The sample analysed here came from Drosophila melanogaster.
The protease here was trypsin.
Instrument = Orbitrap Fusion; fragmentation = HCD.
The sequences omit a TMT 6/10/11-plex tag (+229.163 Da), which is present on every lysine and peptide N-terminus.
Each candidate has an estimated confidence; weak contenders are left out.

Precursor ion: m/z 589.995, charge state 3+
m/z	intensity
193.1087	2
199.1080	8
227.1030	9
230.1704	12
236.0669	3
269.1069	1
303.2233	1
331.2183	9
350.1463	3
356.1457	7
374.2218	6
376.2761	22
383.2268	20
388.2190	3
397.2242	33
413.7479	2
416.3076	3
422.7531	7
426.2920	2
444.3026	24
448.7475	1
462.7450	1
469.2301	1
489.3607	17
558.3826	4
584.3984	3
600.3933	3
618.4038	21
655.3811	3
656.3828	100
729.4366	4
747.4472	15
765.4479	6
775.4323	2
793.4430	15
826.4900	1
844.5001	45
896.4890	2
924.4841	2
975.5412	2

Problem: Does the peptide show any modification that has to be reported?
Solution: No, nothing to report.

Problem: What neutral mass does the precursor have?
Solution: Neutral mass: 1766.963 Da; formula: (m/z − 1.00728) × 3.

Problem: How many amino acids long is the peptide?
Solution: Residue count: 11.

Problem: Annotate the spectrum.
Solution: {"376.2761": "y1+", "489.3607": "y2+", "618.4038": "y3+", "747.4472": "y4+", "844.5001": "y5+", "422.7531": "y5++", "975.5412": "y6+", "331.2183": "b1+", "444.3026": "b2+", "656.3828": "b4+", "793.4430": "b5+", "397.2242": "b5++", "924.4841": "b6+", "462.7450": "b6++", "600.3933": "y3-H2O+", "729.4366": "y4-H2O+", "826.4900": "y5-H2O+", "413.7479": "y5-H2O++", "426.2920": "b2-H2O+", "775.4323": "b5-H2O+", "388.2190": "b5-H2O++", "303.2233": "a1+", "416.3076": "a2+", "765.4479": "a5+", "896.4890": "a6+", "199.1080": "PE-CO internal", "227.1030": "PE internal", "269.1069": "HM internal", "350.1463": "PDH internal", "356.1457": "PEE internal", "469.2301": "PEEL internal", "230.1704": "whole tag"}

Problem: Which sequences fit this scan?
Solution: TLPDHMPEELK - firm

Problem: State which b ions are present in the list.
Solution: b1, b2, b4, b5 and b6.

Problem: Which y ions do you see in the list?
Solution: y1, y2, y3, y4, y5 and y6.